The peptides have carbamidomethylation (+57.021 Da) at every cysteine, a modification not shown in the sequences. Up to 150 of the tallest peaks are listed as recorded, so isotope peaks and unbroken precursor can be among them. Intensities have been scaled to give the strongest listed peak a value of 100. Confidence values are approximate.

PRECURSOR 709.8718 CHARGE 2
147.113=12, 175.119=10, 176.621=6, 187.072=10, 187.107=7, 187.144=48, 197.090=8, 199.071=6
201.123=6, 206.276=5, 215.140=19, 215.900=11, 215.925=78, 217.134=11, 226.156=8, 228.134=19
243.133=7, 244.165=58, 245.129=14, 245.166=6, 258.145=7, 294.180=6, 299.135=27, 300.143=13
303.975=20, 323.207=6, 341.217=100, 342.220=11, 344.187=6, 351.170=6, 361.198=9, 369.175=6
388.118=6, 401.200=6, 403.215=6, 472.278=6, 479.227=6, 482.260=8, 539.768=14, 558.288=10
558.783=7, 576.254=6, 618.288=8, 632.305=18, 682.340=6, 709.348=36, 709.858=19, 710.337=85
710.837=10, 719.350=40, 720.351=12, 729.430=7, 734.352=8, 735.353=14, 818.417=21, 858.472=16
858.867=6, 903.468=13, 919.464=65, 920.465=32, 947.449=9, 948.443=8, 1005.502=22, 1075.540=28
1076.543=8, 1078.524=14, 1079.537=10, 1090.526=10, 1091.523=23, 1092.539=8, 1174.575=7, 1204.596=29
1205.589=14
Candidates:
1. TIEGVTVTSQMPR (0.99)
Calculated mass: 1417.7235 Da | Precursor error: +3.9 ppm | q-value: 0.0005 | Protein's organism: Bos taurus
Explained peaks: y1 = 175.119 | y3 = 403.215 | y6 = 719.350 | y7 = 818.417 | y8 = 919.464 | y10 = 1075.540 | y11 = 1204.596 | b2 = 215.140 | b3 = 344.187 | b4 = 401.200 | y6-H2O²⁺ = 351.170 | b5-H2O = 482.260 | a2 = 187.144 | internal GVT = 258.145 | y6 13C = 720.351 | y8 13C = 920.465 | y10 13C = 1076.543 | y11 13C = 1205.589
Probable co-eluting peptide: ADVQM(ox)EFIQPPK, charge 2, m/z 709.85; its peaks: y1 = 147.113 | b2 = 187.072 | y2 = 244.165 | y3 = 341.217 | y6 = 729.430 | y7 = 858.472 | y8 = 1005.502

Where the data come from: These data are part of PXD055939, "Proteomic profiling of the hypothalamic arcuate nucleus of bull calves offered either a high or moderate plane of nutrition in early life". Source species: Bos taurus. The study asks how a high versus moderate plane of nutrition from 2 to 12 weeks of age affects the proteome of the hypothalamic arcuate nucleus in dairy bull calves, in the context of earlier reproductive development. Arcuate nucleus tissue was collected at 12 weeks of age from calves in both diet groups and analysed by label-free proteomics, alongside miRNA and mRNA sequencing. Recorded for this sample: material: hypothalamic arcuate nucleus. Cleaved with trypsin. Instrument: Q Exactive HF; fragmentation: HCD.